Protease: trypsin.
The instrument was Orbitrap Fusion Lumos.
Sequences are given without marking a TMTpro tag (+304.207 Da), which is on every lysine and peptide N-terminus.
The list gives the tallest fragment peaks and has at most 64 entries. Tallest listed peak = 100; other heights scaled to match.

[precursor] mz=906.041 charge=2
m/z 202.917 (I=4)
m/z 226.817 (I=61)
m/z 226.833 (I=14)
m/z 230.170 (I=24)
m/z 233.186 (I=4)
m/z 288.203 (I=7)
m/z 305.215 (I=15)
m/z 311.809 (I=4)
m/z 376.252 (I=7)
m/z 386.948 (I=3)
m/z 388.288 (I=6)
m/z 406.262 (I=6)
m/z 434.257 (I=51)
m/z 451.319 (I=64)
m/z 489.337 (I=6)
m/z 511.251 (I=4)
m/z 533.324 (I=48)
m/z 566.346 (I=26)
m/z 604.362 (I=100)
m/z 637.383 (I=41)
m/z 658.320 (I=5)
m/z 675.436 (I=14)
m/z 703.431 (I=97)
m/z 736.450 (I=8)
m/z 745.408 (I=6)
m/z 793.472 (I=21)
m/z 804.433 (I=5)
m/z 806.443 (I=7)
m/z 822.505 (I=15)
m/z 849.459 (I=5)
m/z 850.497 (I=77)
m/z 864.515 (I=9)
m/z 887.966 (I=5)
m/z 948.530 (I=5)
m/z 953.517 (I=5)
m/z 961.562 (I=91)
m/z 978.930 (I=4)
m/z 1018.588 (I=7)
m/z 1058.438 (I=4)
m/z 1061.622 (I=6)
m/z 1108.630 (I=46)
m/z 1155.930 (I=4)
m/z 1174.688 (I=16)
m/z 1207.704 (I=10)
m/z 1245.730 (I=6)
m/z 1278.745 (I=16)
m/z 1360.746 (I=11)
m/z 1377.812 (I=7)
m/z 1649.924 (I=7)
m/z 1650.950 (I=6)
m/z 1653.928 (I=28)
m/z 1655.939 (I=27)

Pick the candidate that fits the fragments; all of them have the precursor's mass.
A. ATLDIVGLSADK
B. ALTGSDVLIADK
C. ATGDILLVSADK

B; ALTGSDVLIADK. How many b and y ions does each candidate match? 7 for A, 11 for B and 7 for C.

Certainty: very high
Fragment annotation: 305.215 is intact tag, 376.252 is b1, 451.319 is y1, 489.337 is b2, 566.346 is y2, 637.383 is y3, 849.459 is b6, 948.530 is b7, 1061.622 is b8, 1174.688 is b9, 1245.730 is b10, 1360.746 is b11
Likely interfering peptide: EVAVFPAGVADK, charge 2, m/z 906.03; its peaks: 533.324 is b2, 604.362 is b3, 703.431 is b4, 736.450 is y4, 793.472 is y5, 850.497 is b5, 864.515 is y6, 961.562 is y7, 1018.588 is b7, 1108.630 is y8, 1207.704 is y9, 1377.812 is y11